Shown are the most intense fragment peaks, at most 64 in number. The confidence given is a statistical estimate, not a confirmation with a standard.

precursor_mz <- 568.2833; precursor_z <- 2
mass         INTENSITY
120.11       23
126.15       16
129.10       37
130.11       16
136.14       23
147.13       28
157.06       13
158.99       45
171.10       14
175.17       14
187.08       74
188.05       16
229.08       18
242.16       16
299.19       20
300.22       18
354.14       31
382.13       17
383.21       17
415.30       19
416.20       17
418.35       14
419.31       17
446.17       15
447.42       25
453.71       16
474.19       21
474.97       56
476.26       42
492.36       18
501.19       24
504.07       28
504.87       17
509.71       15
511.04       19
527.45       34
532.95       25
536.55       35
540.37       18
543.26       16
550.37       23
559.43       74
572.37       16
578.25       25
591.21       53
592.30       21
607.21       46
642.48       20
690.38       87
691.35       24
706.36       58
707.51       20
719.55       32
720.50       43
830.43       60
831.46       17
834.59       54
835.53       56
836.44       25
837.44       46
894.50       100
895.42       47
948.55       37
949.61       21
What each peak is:
175.17  y1 +R
419.31  y3 +ML
476.26  y4 +G
591.21  y5 +D
690.38  y6 +V
837.44  y7 +M[+15.9949]
894.50  y8 +G
532.95  y10++ +GL
129.10  b2 +AG
242.16  b3 +L
299.19  b4 +G
446.17  b5 +M[+15.9949]
157.06  y1-H2O
559.43  parent-H2O++
592.30  y5 isotope
691.35  y6 isotope
895.42  y8 isotope
Best candidate: AGLGM[+15.9949]VDGMLR
Est. probability: 0.75
Other contenders: AGLGMVDGM[+15.9949]LR (0.25)
Protein match: Uracil phosphoribosyltransferase (upp, B8I567)
Precursor neutral mass: 1134.552 Da

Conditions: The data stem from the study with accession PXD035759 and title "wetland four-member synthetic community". The sample: organism: Ruminiclostridium cellulolyticum + Desulfovibrio vulgaris + Methanospirillum hungatei + Methanosaeta concilii; strain: H10 + Hildenborough + JF-1 + GP6; material: cells (quad-culture cell pellet); medium: modified VM medium with 10 g/L cellulose. Peptides were produced with trypsin as the protease. The instrument was LTQ Orbitrap Elite, and the fragmentation method was HCD. Low-resolution MS/MS; allow 0.5 m/z on fragment masses.